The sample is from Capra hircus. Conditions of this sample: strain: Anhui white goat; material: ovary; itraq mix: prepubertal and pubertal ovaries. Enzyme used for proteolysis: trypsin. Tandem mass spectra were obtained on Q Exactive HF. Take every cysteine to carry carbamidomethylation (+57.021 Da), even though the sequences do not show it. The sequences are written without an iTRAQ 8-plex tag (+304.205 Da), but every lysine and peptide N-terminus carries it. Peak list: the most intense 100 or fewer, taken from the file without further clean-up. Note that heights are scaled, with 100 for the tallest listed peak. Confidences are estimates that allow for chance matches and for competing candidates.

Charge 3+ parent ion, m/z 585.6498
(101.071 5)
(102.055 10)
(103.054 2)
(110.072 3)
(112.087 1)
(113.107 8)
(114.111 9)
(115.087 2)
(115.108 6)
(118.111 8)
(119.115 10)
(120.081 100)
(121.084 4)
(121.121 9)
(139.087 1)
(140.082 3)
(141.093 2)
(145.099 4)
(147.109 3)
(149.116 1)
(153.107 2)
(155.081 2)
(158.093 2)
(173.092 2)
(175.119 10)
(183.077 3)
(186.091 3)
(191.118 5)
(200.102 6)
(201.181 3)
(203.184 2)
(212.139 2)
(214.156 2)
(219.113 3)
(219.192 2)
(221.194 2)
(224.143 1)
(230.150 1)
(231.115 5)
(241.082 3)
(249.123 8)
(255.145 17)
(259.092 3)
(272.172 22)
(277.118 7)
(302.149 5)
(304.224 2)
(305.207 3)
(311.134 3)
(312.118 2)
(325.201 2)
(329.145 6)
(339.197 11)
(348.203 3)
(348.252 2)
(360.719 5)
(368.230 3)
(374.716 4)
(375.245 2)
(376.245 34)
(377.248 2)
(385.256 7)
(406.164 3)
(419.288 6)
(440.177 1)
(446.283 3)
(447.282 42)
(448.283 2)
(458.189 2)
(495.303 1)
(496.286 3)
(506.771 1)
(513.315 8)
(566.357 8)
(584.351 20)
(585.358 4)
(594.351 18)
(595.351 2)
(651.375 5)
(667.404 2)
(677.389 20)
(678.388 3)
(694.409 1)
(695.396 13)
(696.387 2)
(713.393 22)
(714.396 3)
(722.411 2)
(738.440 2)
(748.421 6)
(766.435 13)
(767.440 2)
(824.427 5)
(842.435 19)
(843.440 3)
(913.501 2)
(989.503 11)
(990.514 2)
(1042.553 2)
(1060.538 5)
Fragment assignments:
* 101.071 = immonium Q
* 102.055 = immonium E
* 112.087 = immonium R-NH3
* 113.107 = reporter ion
* 114.111 = reporter ion
* 115.108 = reporter ion
* 118.111 = reporter ion
* 119.115 = reporter ion
* 121.121 = reporter ion
* 155.081 = internal TA-H2O
* 158.093 = y1-NH3
* 173.092 = internal TA
* 175.119 = y1
* 191.118 = internal AF-CO
* 200.102 = internal AQ
* 219.113 = internal AF
* 241.082 = internal EE-H2O
* 249.123 = internal FT
* 255.145 = y2-NH3
* 259.092 = internal EE
* 272.172 = y2
* 277.118 = internal FE
* 311.134 = internal EAQ-H2O
* 329.145 = internal EAQ
* 348.252 = a1
* 368.230 = y3-NH3
* 376.245 = b1
* 377.248 = b1 isotope
* 385.256 = y3
* 419.288 = a2
* 447.282 = b2
* 448.283 = b2 isotope
* 458.189 = internal EEAQ
* 495.303 = y4-H2O
* 496.286 = y4-NH3
* 513.315 = y4
* 566.357 = a3
* 594.351 = b3
* 595.351 = b3 isotope
* 667.404 = a4
* 677.389 = b4-H2O
* 678.388 = b4-H2O isotope
* 695.396 = b4
* 713.393 = y6
* 714.396 = y6 isotope
* 738.440 = a5
* 748.421 = b5-H2O
* 766.435 = b5
* 767.440 = b5 isotope
* 824.427 = y7-H2O
* 842.435 = y7
* 843.440 = y7 isotope
* 913.501 = b6
* 989.503 = y8
* 990.514 = y8 isotope
* 1042.553 = b7
* 1060.538 = y9
Match: AAFTAFEEAQLPR - very strong, 99%
Modified residues: only the fixed ones; Precursor neutral mass: 1753.928 Da; Order taken from the database: E8-A9